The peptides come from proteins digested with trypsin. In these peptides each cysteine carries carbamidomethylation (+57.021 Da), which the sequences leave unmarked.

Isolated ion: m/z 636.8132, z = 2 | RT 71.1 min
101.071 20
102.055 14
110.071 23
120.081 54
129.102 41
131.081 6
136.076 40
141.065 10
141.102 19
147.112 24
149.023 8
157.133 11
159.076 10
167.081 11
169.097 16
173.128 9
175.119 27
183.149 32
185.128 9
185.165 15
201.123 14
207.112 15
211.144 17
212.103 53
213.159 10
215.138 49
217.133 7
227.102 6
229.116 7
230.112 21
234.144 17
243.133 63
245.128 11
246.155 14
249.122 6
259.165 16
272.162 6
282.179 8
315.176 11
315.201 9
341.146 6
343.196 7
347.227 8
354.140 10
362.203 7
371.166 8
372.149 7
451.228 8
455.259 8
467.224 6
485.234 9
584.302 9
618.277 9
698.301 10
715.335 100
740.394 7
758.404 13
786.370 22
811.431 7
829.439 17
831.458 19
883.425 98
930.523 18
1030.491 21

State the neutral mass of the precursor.
1271.612 Da = 2 × (m/z − 1.00728).

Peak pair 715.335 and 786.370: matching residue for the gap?
The gap is 71.035, which matches alanine (A), residue mass 71.037.

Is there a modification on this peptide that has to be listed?
No reportable modification.

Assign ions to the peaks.
y1 +R: 175.119
y2 +A: 246.155
y5 +NEE: 618.277
y6 +P: 715.335
y7 +A: 786.370
y8 +P: 883.425
y9 +F: 1030.491
b2 +IE: 243.133
a2: 215.138
a3: 362.203
PNE internal: 341.146
E immonium: 102.055
F immonium: 120.081

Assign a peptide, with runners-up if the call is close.
IEFPAPNEEAR
Assignment confidence: high, 99%

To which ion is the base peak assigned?
m/z 715.335 is due to y6, that is, the last 6 residues (PNEEAR), charge 1+.

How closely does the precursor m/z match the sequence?
The error is -2.2 ppm, given a calculated m/z of 636.8146.